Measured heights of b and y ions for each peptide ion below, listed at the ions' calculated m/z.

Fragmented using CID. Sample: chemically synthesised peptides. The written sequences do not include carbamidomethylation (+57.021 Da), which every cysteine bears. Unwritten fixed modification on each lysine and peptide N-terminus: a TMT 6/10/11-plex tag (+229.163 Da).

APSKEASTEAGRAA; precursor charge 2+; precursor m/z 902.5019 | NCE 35
pico m/z 301.207, int. 9 "b1+" | pico m/z 317.193, int. 1 "y3+" | pico m/z 374.215, int. 2 "y4+" | pico m/z 445.252, int. 20 "y5+" |
pico m/z 485.292, int. 2 "b3+" | pico m/z 565.335, int. 3 "b7++" | pico m/z 574.294, int. 3 "y6+" | pico m/z 660.359, int. 7 "y11++" |
pico m/z 675.342, int. 4 "y7+" | pico m/z 680.380, int. 12 "b9++" | pico m/z 703.875, int. 3 "y12++" | pico m/z 715.898, int. 9 "b10++" |
pico m/z 744.409, int. 13 "b11++" | pico m/z 752.402, int. 100 "y13++" | pico m/z 762.374, int. 7 "y8+" | pico m/z 822.459, int. 32 "b12++" |
pico m/z 833.411, int. 24 "y9+" | pico m/z 842.550, int. 12 "b4+" | pico m/z 857.978, int. 33 "b13++" | pico m/z 962.454, int. 4 "y10+" |
pico m/z 971.593, int. 18 "b5+" | pico m/z 1042.630, int. 5 "b6+" | pico m/z 1129.662, int. 3 "b7+" | pico m/z 1230.709, int. 2 "b8+" |
pico m/z 1319.712, int. 1 "y11+" | pico m/z 1359.752, int. 14 "b9+" | pico m/z 1406.744, int. 2 "y12+" | pico m/z 1430.789, int. 1 "b10+" |
pico m/z 1487.811, int. 4 "b11+" | pico m/z 1503.797, int. 28 "y13+"

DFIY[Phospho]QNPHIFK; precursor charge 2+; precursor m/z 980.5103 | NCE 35
pico m/z 345.197, int. 27 "b1+" | pico m/z 376.276, int. 47 "y1+" | pico m/z 492.266, int. 24 "b2+" | pico m/z 492.795, int. 2 "y6++" |
pico m/z 523.344, int. 68 "y2+" | pico m/z 605.350, int. 21 "b3+" | pico m/z 636.428, int. 74 "y3+" | pico m/z 662.800, int. 2 "b8++" |
pico m/z 678.339, int. 5 "y8++" | pico m/z 719.342, int. 6 "b9++" | pico m/z 734.881, int. 2 "y9++" | pico m/z 773.487, int. 17 "y4+" |
pico m/z 792.876, int. 28 "b10++" | pico m/z 808.415, int. 19 "y10++" | pico m/z 848.379, int. 22 "b4+" | pico m/z 870.540, int. 100 "y5+" |
pico m/z 984.583, int. 5 "y6+" | pico m/z 1090.481, int. 80 "b6+" | pico m/z 1112.641, int. 11 "y7+" | pico m/z 1187.534, int. 6 "b7+" |
pico m/z 1324.593, int. 22 "b8+" | pico m/z 1355.671, int. 17 "y8+" | pico m/z 1437.677, int. 43 "b9+" | pico m/z 1468.755, int. 13 "y9+" |
pico m/z 1584.745, int. 26 "b10+" | pico m/z 1615.823, int. 31 "y10+"

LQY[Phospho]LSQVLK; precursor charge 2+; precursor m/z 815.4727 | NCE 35
pico m/z 343.254, int. 52 "b1+" | pico m/z 358.747, int. 3 "y4++" | pico m/z 376.276, int. 100 "y1+" | pico m/z 471.313, int. 36 "b2+" |
pico m/z 489.360, int. 90 "y2+" | pico m/z 588.428, int. 52 "y3+" | pico m/z 714.343, int. 53 "b3+" | pico m/z 716.487, int. 29 "y4+" |
pico m/z 803.519, int. 63 "y5+" | pico m/z 827.427, int. 31 "b4+" | pico m/z 914.459, int. 8 "b5+" | pico m/z 916.603, int. 35 "y6+" |
pico m/z 1042.517, int. 39 "b6+" | pico m/z 1141.586, int. 91 "b7+" | pico m/z 1159.633, int. 25 "y7+" | pico m/z 1254.670, int. 93 "b8+" |
pico m/z 1287.691, int. 10 "y8+"

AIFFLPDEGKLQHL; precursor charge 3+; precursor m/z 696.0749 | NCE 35
pico m/z 269.161, int. 11 "y2+" | pico m/z 301.207, int. 3 "b1+" | pico m/z 397.219, int. 3 "y3+" | pico m/z 414.291, int. 4 "b2+" |
pico m/z 462.795, int. 8 "y6++" | pico m/z 510.303, int. 4 "y4+" | pico m/z 527.316, int. 16 "y7++" | pico m/z 561.360, int. 10 "b3+" |
pico m/z 584.830, int. 1 "y8++" | pico m/z 633.356, int. 31 "y9++" | pico m/z 708.428, int. 23 "b4+" | pico m/z 763.432, int. 1 "y11++" |
pico m/z 788.961, int. 22 "b10++" | pico m/z 821.512, int. 39 "b5+" | pico m/z 836.967, int. 3 "y12++" | pico m/z 845.503, int. 31 "b11++" |
pico m/z 893.509, int. 2 "y13++" | pico m/z 909.532, int. 100 "b12++" | pico m/z 924.583, int. 3 "y6+" | pico m/z 1033.592, int. 18 "b7+" |
pico m/z 1053.625, int. 2 "y7+" | pico m/z 1162.635, int. 3 "b8+" | pico m/z 1168.652, int. 1 "y8+" | pico m/z 1265.705, int. 6 "y9+"

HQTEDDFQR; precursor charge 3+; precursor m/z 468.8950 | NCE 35
pico m/z 175.119, int. 12 "y1+" | pico m/z 184.118, int. 8 "b1++" | pico m/z 225.627, int. 2 "y3++" | pico m/z 248.147, int. 72 "b2++" |
pico m/z 283.140, int. 1 "y4++" | pico m/z 298.671, int. 67 "b3++" | pico m/z 303.178, int. 12 "y2+" | pico m/z 340.654, int. 10 "y5++" |
pico m/z 363.193, int. 67 "b4++" | pico m/z 367.229, int. 100 "b1+" | pico m/z 405.175, int. 3 "y6++" | pico m/z 420.706, int. 68 "b5++" |
pico m/z 450.246, int. 53 "y3+" | pico m/z 455.699, int. 22 "y7++" | pico m/z 478.220, int. 35 "b6++" | pico m/z 495.288, int. 27 "b2+" |
pico m/z 519.728, int. 12 "y8++" | pico m/z 551.754, int. 6 "b7++" | pico m/z 565.273, int. 41 "y4+" | pico m/z 596.335, int. 12 "b3+" |
pico m/z 615.783, int. 6 "b8++" | pico m/z 680.300, int. 82 "y5+" | pico m/z 725.378, int. 2 "b4+" | pico m/z 809.342, int. 39 "y6+" |
pico m/z 840.405, int. 2 "b5+" | pico m/z 910.390, int. 18 "y7+" | pico m/z 955.432, int. 1 "b6+"

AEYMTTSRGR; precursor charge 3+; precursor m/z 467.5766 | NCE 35
pico m/z 175.119, int. 24 "y1+" | pico m/z 232.140, int. 9 "y2+" | pico m/z 238.140, int. 4 "y4++" | pico m/z 288.664, int. 7 "y5++" |
pico m/z 301.207, int. 11 "b1+" | pico m/z 339.188, int. 13 "y6++" | pico m/z 388.242, int. 11 "y3+" | pico m/z 404.708, int. 18 "y7++" |
pico m/z 430.250, int. 64 "b2+" | pico m/z 475.274, int. 7 "y4+" | pico m/z 486.240, int. 82 "y8++" | pico m/z 550.761, int. 29 "y9++" |
pico m/z 576.321, int. 18 "y5+" | pico m/z 585.295, int. 22 "b8++" | pico m/z 593.313, int. 100 "b3+" | pico m/z 613.805, int. 56 "b9++" |
pico m/z 677.369, int. 11 "y6+" | pico m/z 724.354, int. 36 "b4+" | pico m/z 808.409, int. 2 "y7+" | pico m/z 825.401, int. 9 "b5+" |
pico m/z 926.449, int. 2 "b6+"

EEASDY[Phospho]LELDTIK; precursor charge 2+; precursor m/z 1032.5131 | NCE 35
pico m/z 359.213, int. 9 "b1+" | pico m/z 376.276, int. 70 "y1+" | pico m/z 474.284, int. 6 "y6++" | pico m/z 488.255, int. 21 "b2+" |
pico m/z 489.360, int. 25 "y2+" | pico m/z 530.826, int. 6 "y7++" | pico m/z 559.292, int. 16 "b3+" | pico m/z 590.407, int. 52 "y3+" |
pico m/z 646.325, int. 11 "b4+" | pico m/z 652.341, int. 3 "y8++" | pico m/z 705.434, int. 16 "y4+" | pico m/z 709.854, int. 11 "y9++" |
pico m/z 753.371, int. 8 "y10++" | pico m/z 761.352, int. 53 "b5+" | pico m/z 818.518, int. 26 "y5+" | pico m/z 853.410, int. 8 "y12++" |
pico m/z 947.561, int. 43 "y6+" | pico m/z 1004.381, int. 100 "b6+" | pico m/z 1060.645, int. 17 "y7+" | pico m/z 1117.465, int. 14 "b7+" |
pico m/z 1246.508, int. 16 "b8+" | pico m/z 1303.675, int. 34 "y8+" | pico m/z 1359.592, int. 13 "b9+" | pico m/z 1418.702, int. 8 "y9+" |
pico m/z 1474.619, int. 40 "b10+" | pico m/z 1505.734, int. 16 "y10+" | pico m/z 1575.667, int. 6 "b11+" | pico m/z 1576.771, int. 9 "y11+" |
pico m/z 1688.750, int. 14 "b12+" | pico m/z 1705.813, int. 1 "y12+"

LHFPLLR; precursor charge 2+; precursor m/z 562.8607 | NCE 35
pico m/z 175.119, int. 19 "y1+" | pico m/z 288.203, int. 3 "y2+" | pico m/z 343.254, int. 51 "b1+" | pico m/z 362.721, int. 21 "b4++" |
pico m/z 391.737, int. 11 "y6++" | pico m/z 401.287, int. 1 "y3+" | pico m/z 419.263, int. 45 "b5++" | pico m/z 475.805, int. 10 "b6++" |
pico m/z 480.313, int. 49 "b2+" | pico m/z 498.340, int. 39 "y4+" | pico m/z 627.382, int. 68 "b3+" | pico m/z 645.408, int. 43 "y5+" |
pico m/z 724.434, int. 3 "b4+" | pico m/z 782.467, int. 100 "y6+" | pico m/z 837.518, int. 25 "b5+" | pico m/z 950.602, int. 37 "b6+"

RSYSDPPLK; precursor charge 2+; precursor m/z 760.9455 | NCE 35
pico m/z 376.276, int. 2 "y1+" | pico m/z 489.360, int. 2 "y2+" | pico m/z 586.413, int. 2 "y3+" | pico m/z 683.465, int. 100 "y4+" |
pico m/z 838.426, int. 94 "b5+"